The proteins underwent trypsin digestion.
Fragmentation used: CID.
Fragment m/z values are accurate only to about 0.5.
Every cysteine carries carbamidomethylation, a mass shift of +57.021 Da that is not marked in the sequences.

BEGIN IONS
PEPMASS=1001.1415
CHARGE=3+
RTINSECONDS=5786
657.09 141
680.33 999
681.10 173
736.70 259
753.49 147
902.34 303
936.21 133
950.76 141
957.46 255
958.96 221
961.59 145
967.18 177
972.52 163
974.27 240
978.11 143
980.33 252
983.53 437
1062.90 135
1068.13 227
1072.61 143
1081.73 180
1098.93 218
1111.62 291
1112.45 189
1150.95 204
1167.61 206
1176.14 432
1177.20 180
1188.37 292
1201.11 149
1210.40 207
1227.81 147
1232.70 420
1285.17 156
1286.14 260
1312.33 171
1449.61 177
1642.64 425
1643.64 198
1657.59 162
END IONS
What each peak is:
680.33  y11^2
902.34  y15^2
958.96  y16^2
1068.13  y18^2
1111.62  y19^2
1176.14  y20^2
1232.70  y21^2
1642.64  b15
1643.64  b15 iso1
Rank 1: (-17.03)-QIISILESMSNDTNLPDQCNSFLHNK [0.90]
Mods: cyclisation to pyroglutamate on the N-terminus; Chemical formula: C127H201N35O45S2; Precursor mass error: +2.3 ppm; Share of listed intensity explained: 37%; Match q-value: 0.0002; Observed mass: 3000.403 Da; Order not shown by the fragments: Q1-I5, M9-S10, D12-L15, P16-K26